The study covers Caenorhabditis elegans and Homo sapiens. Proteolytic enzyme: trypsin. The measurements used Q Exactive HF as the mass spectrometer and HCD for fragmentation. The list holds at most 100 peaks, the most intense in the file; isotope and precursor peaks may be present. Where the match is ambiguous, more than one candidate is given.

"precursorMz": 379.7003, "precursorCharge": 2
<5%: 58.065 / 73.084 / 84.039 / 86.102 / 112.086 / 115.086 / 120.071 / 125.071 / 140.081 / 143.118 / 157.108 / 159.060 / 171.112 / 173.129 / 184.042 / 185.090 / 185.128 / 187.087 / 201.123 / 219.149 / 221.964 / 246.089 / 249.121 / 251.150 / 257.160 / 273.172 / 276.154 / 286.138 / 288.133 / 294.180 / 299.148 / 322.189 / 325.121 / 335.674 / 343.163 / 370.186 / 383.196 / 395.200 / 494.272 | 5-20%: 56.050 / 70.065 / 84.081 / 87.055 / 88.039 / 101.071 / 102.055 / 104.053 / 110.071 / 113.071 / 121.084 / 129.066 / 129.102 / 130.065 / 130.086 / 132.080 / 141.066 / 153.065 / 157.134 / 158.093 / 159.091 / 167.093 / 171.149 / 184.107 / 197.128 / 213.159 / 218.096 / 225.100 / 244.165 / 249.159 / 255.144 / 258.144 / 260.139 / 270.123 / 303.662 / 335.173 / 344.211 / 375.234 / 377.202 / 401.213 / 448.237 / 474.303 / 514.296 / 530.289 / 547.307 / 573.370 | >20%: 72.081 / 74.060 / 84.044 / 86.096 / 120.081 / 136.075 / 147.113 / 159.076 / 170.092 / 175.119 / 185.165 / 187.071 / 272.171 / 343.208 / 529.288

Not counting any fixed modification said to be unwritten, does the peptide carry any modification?
None to report.

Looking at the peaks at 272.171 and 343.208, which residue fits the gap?
It works out to 71.037, which fits alanine (A) (residue mass 71.037).

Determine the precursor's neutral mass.
757.386 Da. Working: subtract the proton mass 1.00728 from the m/z, then multiply by 2.

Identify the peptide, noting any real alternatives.
AGTWAPR (95%)

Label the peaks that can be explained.
- 175.119: y1
- 272.171: y2
- 343.208: y3
- 529.288: y4
- 129.066: b2
- 157.108: y1-H2O
- 158.093: y1-NH3
- 255.144: y2-NH3
- 335.173: y6-H2O++
- 101.071: a2
- 70.065: imm P
- 74.060: imm T
- 112.086: imm R-NH3
- 159.091: imm W
- 273.172: y2 M+1
- 335.674: y6-H2O++ M+1
- 344.211: y3 M+1
- 530.289: y4 M+1

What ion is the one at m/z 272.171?
What appears at m/z 272.171 is y2, namely the last 2 residues (PR), charge 1+.

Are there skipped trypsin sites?
None were missed.

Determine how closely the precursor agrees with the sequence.
theoretical_mz=379.7008; error=-1.4 ppm.